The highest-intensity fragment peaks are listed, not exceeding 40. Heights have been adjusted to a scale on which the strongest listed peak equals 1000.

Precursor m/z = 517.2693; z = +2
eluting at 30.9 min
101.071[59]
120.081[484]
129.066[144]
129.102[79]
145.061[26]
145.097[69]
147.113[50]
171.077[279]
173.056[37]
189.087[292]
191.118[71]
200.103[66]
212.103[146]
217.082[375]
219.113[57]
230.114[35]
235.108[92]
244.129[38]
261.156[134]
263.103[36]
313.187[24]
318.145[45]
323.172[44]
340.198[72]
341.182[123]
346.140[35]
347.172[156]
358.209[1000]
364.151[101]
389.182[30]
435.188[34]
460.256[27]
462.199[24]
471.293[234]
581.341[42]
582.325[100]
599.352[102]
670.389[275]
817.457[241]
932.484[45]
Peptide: TDFAQLPNK
Posterior probability: 99%
Modifications: none
Chemical formula: C46H72N12O15
Theoretical neutral mass: 1032.5240 Da
Mass error: +0.0 ppm
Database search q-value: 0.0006
Organism: Salmo salar
Observed mass: 1032.524 Da
Assigned peaks: y3 at 358.209 | Imm-F at 120.081 | b2 at 217.082 | a2 at 189.087 | y6 at 670.389 | y7 at 817.457 | y4 at 471.293 | int(FAQ) at 347.172 | int(PN) at 212.103 | y2 at 261.156 | y3-NH3 at 341.182 | y5 at 599.352 | b3 at 364.151 | y5-NH3 at 582.325 | int(DF-CO) at 235.108 | y1-H2O at 129.102 | y3-H2O at 340.198 | int(FA-CO) at 191.118 | int(AQ) at 200.103 | Imm-Q at 101.071 | int(FA) at 219.113 | y1 at 147.113 | y8 at 932.484 | y2-NH3 at 244.129 | int(DF) at 263.103 | b3-H2O at 346.140 | b4 at 435.188 | int(FAQL) at 460.256 | int(DFAQ) at 462.199 | int(AQL) at 313.187

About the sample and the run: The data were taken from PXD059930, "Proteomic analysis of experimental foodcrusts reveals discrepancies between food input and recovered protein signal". The proteins underwent trypsin digestion. The instrument was Orbitrap Fusion, and the fragmentation method was HCD.